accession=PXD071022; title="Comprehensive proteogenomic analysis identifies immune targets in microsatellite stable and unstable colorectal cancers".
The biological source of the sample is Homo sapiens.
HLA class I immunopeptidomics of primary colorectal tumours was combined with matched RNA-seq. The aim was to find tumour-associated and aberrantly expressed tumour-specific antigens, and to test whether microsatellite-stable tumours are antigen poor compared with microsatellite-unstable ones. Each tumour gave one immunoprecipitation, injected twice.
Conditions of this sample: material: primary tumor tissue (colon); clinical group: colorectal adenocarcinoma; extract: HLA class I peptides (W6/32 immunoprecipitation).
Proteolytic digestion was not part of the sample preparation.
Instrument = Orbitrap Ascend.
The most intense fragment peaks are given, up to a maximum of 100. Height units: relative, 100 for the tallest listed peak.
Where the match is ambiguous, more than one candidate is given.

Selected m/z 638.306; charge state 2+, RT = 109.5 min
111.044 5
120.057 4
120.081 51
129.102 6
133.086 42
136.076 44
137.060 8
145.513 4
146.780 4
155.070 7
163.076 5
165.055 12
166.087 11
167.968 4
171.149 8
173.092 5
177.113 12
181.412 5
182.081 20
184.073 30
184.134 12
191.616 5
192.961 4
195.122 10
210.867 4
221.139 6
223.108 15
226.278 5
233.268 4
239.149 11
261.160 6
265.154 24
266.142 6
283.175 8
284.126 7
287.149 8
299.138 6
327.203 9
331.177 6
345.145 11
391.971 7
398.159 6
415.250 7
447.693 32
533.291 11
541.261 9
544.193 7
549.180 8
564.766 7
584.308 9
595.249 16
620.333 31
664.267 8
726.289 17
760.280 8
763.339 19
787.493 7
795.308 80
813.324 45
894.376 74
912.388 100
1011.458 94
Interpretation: NHDDLMSVVVF
Estimated probability: 99%
PTMs: none
Bonds covered: 6 of 10
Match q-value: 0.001
Source protein: Bridge-like lipid transfer protein family member 3B (BLTP3B, A0JNW5)
Taxon: Homo sapiens
Measured neutral mass: 1274.597 Da
Fragment matches: F immonium at 120.081, y1 at 166.087, y2 at 265.154, b7-H2O++ at 398.159, b8-H2O++ at 447.693, b5 at 595.249, b6 at 726.289, b7-H2O at 795.308, b7 at 813.324, b8-H2O at 894.376, b8 at 912.388, b9 at 1011.458